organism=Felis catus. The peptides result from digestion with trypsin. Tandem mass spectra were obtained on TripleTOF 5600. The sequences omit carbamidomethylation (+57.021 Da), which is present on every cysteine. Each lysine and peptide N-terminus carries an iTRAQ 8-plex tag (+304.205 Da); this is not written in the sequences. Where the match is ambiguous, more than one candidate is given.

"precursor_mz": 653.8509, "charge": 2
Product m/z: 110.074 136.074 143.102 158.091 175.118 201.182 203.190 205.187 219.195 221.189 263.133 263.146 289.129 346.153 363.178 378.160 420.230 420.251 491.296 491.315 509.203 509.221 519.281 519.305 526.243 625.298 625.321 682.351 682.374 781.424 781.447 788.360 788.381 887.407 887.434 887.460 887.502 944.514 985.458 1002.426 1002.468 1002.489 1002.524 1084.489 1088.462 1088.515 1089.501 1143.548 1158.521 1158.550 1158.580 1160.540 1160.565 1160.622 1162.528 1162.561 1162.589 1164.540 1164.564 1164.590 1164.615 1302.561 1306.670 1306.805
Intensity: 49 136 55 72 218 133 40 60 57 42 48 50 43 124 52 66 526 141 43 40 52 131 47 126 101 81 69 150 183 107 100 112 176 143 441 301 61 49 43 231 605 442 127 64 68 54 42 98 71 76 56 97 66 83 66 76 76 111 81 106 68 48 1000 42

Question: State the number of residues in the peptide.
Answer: It has 8 residues.

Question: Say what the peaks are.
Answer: imm(Y) = 136.07; y1-NH3 = 158.09; y1 = 175.12; y2-NH3 = 289.13; y3-NH3 = 346.15; y3 = 363.18; a2 = 491.32; y4-NH3 = 509.22; b2 = 519.31; y4 = 526.24; y5 = 625.32; b3 = 682.37; b4 = 781.45; y6 = 788.38; y7 = 887.43; b5 = 944.51; parent = 1306.67

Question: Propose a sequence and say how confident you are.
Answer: DVYVYGMR
Match confidence: fairly high

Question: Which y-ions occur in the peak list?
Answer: y1, y3, y4, y5, y6 and y7.

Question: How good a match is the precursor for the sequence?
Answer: The calculated m/z comes out at 653.8420, for an error of +13.6 ppm.

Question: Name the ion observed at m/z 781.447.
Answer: The ion b4 gives the peak at m/z 781.447; it corresponds to the first 4 residues (DVYV), charge 1+.

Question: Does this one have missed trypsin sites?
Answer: Zero.